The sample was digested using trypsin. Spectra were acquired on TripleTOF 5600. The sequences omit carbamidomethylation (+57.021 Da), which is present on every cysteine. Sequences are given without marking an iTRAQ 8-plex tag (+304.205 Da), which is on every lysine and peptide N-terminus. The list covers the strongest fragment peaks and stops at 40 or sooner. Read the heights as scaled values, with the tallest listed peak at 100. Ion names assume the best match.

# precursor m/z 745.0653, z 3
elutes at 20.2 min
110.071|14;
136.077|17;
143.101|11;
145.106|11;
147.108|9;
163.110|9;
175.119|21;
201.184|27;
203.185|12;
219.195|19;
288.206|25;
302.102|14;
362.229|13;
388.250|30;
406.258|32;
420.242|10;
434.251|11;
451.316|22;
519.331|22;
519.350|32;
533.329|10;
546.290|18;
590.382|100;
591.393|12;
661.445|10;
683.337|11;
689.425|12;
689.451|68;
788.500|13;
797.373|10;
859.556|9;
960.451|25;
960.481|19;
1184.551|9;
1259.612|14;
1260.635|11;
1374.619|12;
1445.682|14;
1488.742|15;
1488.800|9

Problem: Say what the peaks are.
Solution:
110.071 → imm H
136.077 → imm Y
175.119 → y1
288.206 → y2
406.258 → b1
519.350 → b2
546.290 → y4
590.382 → b3
683.337 → y5
689.451 → b4
859.556 → b6
960.451 → y7
1184.551 → y9-18
1259.612 → y10
1374.619 → y11
1445.682 → y12

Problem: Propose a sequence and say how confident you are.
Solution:
#1 TIAVVAN[+0.9840]GEIYNHEELR, 0.98

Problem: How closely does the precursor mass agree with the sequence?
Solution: m/z (calc) = 745.0637; error = +2.1 ppm.

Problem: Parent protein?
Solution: Asparagine synthetase [glutamine-hydrolyzing] (Ahy_B01g051735, A0A445AMV9), residues 47 to 63; it is shared, with other genes numbering 1.

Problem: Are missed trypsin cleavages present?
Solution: It has none.